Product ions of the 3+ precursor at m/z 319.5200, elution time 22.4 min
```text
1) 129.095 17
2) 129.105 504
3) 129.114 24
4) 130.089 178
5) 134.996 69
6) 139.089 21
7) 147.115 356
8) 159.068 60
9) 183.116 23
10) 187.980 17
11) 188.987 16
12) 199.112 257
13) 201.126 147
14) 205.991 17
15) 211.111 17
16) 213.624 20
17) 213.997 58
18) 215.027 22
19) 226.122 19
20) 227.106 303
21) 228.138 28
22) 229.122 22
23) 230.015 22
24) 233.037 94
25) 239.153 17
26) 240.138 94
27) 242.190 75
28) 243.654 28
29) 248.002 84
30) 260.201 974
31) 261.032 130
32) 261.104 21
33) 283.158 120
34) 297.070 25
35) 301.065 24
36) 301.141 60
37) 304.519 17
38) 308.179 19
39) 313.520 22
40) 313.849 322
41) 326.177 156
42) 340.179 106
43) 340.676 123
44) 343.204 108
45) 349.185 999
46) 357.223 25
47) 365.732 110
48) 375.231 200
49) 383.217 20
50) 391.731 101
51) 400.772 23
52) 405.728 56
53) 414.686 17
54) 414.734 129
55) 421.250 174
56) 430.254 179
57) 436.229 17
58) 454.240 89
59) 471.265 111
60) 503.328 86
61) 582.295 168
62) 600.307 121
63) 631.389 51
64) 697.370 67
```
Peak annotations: 147.115 is y1 +K, 260.201 is y2 +I, 375.231 is y3 +D, 503.328 is y4 +K, 631.389 is y5 +Q, 365.732 is y6++ +V, 430.254 is y7++ +E, 227.106 is b2 +PE, 326.177 is b3 +V, 454.240 is b4 +Q, 697.370 is b6 +KD, 349.185 is b6++, 405.728 is b7++ +I, 129.105 is y1-H2O, 130.089 is y1-NH3, 242.190 is y2-H2O, 357.223 is y3-H2O, 243.654 is y4-NH3++, 421.250 is y7-H2O++, 436.229 is b4-H2O, 283.158 is b5-NH3++, 340.179 is b6-H2O++, 199.112 is a2, 313.520 is precursor-H2O+++, 313.849 is precursor-NH3+++, 201.126 is EV-CO internal, 211.111 is EV-H2O internal, 228.138 is VQ internal, 229.122 is EV internal, 471.265 is VQKD internal
Top candidate: PEVQKDIK
How sure: 0.99
Theoretical neutral mass: 955.5338 Da
Precursor mass error: +4.5 ppm
Source protein: Stress-70 protein, mitochondrial (HSPA9, P38646)
Organism: Homo sapiens
Neutral mass: 955.538 Da
Order not shown by the fragments: none

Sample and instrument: Species: Homo sapiens. The data were collected using HCD fragmentation.